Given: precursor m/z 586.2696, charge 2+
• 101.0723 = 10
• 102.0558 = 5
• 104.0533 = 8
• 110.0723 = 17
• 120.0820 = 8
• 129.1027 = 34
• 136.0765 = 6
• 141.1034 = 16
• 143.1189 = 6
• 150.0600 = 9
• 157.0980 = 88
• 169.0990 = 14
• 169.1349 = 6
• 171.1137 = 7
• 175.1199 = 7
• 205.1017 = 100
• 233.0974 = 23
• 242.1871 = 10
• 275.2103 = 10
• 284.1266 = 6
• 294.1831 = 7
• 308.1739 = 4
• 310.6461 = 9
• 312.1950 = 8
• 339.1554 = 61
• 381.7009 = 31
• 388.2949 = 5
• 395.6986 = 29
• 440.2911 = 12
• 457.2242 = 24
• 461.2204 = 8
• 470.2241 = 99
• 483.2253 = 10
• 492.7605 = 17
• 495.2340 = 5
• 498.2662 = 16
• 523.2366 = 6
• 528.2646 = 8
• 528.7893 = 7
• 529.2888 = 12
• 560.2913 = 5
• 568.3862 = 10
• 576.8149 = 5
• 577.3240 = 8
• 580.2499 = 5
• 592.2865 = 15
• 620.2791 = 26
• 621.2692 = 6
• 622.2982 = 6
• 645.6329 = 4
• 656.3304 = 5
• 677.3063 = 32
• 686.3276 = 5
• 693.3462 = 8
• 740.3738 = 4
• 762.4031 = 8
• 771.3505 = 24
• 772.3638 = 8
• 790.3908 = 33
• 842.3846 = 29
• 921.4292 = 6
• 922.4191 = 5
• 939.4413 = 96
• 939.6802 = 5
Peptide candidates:
- TMPADQAHGIM, 99%
Modifications: none
Formula: C48H78N14O16S2
Monoisotopic mass: 1170.5162 Da
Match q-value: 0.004
Specificity: one end was not made by the enzyme
Order taken from the database: T1-M2, H8-I10
Labelled peaks:
| m/z | ion |
|---|---|
| 150.06 | y1 +M |
| 457.22 | y4 +HGI |
| 528.26 | y5 +A |
| 656.33 | y6 +Q |
| 771.35 | y7 +D |
| 842.38 | y8 +A |
| 939.44 | y9 +P |
| 470.22 | y9^2+ |
| 233.10 | b2 +TM |
| 921.43 | y9-H2O |
| 922.42 | y9-NH3 |
| 461.22 | y9-H2O^2+ |
| 205.10 | a2 |
| 141.10 | internal-PA-CO |
| 143.12 | internal-GI-CO |
| 169.10 | internal-PA |
| 171.11 | internal-GI |
| 284.13 | internal-PAD |
| 308.17 | internal-HGI |
| 483.23 | internal-PADQA |
| 620.28 | internal-PADQAH |
| 101.07 | Imm-Q |
| 104.05 | Imm-M |
| 110.07 | Imm-H |

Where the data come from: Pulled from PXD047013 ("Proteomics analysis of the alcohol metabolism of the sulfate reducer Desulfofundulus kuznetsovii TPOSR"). organism=Desulfofundulus sp. TPOSR. Sample conditions: strain: TPOSR (DSM 110707); genome: GCF_011393055.1; material: cells; treatment: methanol (20 mM) as electron donor; time: mid-exponential phase. Proteolysis: trypsin. Peptides were fragmented with HCD and the spectra were recorded on Orbitrap Exploris 480.